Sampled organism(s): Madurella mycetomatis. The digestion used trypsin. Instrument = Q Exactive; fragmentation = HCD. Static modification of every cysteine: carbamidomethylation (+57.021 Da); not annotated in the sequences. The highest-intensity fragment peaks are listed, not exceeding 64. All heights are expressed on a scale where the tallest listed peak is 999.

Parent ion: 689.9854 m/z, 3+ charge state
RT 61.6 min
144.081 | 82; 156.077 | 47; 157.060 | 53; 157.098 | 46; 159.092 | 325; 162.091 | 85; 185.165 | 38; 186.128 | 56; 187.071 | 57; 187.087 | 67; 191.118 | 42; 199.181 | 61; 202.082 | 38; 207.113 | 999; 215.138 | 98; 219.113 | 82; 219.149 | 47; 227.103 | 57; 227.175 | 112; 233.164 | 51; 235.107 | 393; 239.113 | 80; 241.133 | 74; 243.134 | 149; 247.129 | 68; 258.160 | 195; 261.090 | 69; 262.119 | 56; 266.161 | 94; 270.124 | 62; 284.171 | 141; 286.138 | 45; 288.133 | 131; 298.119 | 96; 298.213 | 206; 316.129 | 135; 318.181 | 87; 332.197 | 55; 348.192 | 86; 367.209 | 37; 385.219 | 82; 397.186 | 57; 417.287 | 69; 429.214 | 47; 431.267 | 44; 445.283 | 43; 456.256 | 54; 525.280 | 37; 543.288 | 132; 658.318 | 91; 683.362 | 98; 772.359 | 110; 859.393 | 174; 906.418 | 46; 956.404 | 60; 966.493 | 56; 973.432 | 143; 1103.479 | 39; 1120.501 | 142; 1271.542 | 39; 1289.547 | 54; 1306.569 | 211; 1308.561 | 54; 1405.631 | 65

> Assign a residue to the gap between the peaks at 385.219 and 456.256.
Spacing 71.037 -> alanine (A), residue mass 71.037.

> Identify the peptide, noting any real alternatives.
#1 SFIEWVGEFNSNDSATHK (confidence 99%)

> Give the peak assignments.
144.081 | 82 unassigned; 156.077 | 47 unassigned; 157.060 | 53 unassigned; 157.098 | 46 internal-VG; 159.092 | 325 imm. W; 162.091 | 85 unassigned; 185.165 | 38 unassigned; 186.128 | 56 unassigned; 187.071 | 57 internal-GE; 187.087 | 67 unassigned; 191.118 | 42 unassigned; 199.181 | 61 unassigned; 202.082 | 38 internal-NS; 207.113 | 999 a2; 215.138 | 98 internal-IE-CO; 219.113 | 82 unassigned; 219.149 | 47 unassigned; 227.103 | 57 unassigned; 227.175 | 112 unassigned; 233.164 | 51 unassigned; 235.107 | 393 b2; 239.113 | 80 internal-TH; 241.133 | 74 unassigned; 243.134 | 149 internal-IE; 247.129 | 68 unassigned; 258.160 | 195 unassigned; 261.090 | 69 unassigned; 262.119 | 56 internal-FN; 266.161 | 94 y2-H2O; 270.124 | 62 unassigned; 284.171 | 141 y2; 286.138 | 45 internal-VGE; 288.133 | 131 internal-EW-CO; 298.119 | 96 internal-EW-H2O; 298.213 | 206 unassigned; 316.129 | 135 internal-EW; 318.181 | 87 unassigned; 332.197 | 55 unassigned; 348.192 | 86 b3; 367.209 | 37 y3-H2O; 385.219 | 82 y3; 397.186 | 57 internal-SATH; 417.287 | 69 unassigned; 429.214 | 47 internal-IEW; 431.267 | 44 unassigned; 445.283 | 43 unassigned; 456.256 | 54 y4; 525.280 | 37 y5-H2O; 543.288 | 132 y5; 658.318 | 91 y6; 683.362 | 98 unassigned; 772.359 | 110 y7; 859.393 | 174 y8; 906.418 | 46 unassigned; 956.404 | 60 y9-NH3; 966.493 | 56 unassigned; 973.432 | 143 y9; 1103.479 | 39 y10-NH3; 1120.501 | 142 y10; 1271.542 | 39 unassigned; 1289.547 | 54 y12-NH3; 1306.569 | 211 y12; 1308.561 | 54 unassigned; 1405.631 | 65 y13

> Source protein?
Rab GDP dissociation inhibitor (MMYC01_210451, A0A175VNN4), residues 152 to 169.

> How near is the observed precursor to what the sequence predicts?
Computed m/z 689.9851, giving +0.5 ppm error.

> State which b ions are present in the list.
b2 and b3.